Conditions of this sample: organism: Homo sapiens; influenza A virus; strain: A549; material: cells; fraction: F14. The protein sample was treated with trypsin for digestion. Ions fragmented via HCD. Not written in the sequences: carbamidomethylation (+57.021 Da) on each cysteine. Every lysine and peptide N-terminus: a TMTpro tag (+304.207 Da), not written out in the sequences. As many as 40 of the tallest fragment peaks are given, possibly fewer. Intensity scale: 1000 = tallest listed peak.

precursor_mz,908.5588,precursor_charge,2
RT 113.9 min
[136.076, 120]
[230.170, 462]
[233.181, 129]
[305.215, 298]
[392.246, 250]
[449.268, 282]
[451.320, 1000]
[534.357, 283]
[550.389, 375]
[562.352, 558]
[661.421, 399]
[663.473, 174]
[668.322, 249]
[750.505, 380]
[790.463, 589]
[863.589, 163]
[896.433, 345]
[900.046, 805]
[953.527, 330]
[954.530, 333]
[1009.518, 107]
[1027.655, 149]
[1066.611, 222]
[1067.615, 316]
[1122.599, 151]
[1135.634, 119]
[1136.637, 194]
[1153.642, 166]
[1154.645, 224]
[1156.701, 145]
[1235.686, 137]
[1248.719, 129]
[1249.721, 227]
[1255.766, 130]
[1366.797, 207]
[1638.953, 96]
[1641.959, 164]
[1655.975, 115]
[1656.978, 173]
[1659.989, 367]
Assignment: SGIVEYLSLVK [99%]
PTMs: only the fixed ones | Elemental formula: C72[13C]14H144N14[15N]4O23 | Share of listed intensity explained: 65% | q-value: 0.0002 | Neutral mass: 1815.103 Da | Order not shown by the fragments: none
Marked peaks:
136.076 → immonium Y
305.215 → intact tag
392.246 → b1
449.268 → b2
451.320 → y1
534.357 → a3
550.389 → y2
562.352 → b3
661.421 → b4
663.473 → y3
750.505 → y4
790.463 → b5
863.589 → y5
900.046 → parent-NH3^2
953.527 → b6
954.530 → b6 M+1
1066.611 → b7
1135.634 → b8-H2O
1153.642 → b8
1154.645 → b8 M+1
1248.719 → b9-H2O